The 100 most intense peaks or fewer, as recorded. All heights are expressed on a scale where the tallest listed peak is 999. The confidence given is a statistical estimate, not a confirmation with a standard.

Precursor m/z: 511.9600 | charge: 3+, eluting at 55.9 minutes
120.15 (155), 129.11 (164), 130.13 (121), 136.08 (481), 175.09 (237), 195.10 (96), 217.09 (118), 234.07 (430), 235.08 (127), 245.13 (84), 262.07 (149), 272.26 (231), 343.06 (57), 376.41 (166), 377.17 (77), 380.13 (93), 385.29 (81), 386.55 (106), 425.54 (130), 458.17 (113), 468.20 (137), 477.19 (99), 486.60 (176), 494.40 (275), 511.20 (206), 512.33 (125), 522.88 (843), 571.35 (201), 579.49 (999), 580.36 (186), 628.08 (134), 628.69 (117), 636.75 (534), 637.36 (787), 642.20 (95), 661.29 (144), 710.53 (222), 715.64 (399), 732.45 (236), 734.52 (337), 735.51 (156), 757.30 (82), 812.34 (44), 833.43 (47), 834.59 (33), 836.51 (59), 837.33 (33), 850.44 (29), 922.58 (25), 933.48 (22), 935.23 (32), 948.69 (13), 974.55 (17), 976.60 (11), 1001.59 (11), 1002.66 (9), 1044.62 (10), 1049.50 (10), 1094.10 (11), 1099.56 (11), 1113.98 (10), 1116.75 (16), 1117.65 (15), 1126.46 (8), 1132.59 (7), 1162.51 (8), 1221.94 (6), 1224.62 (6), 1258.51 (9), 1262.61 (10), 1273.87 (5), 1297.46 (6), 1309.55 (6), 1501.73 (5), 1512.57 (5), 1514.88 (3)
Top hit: NFDLGHVPIRLPR [firm, 99%]
Formula: C70H112N22O17; Explained intensity: 48%; Bonds covered: 10 of 12; Measured neutral mass: 1532.858 Da
Assigned peaks: 175.09 y1, 272.26 y2, 385.29 y3, 376.41 y6^2, 850.44 y7, 494.40 y8^2, 1044.62 y9, 522.88 y9^2, 579.49 y10^2, 637.36 y11^2, 710.53 y12^2, 262.07 b2, 343.06 b6^2, 833.43 y7-NH3, 628.08 y11-H2O^2, 245.13 b2-NH3, 234.07 a2, 120.15 Imm-F, 834.59 y7-NH3+i

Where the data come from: The sample originates from Xenopus laevis. Recorded for this sample: material: egg extract; extract: biotinylated H3.3 N-terminal tail peptide pull-down, streptavidin beads. Proteolytic enzyme: trypsin. The mass spectrometer used was Orbitrap Fusion, with HCD as the fragmentation method. Fragment masses are of low resolution, good to about 0.5 m/z.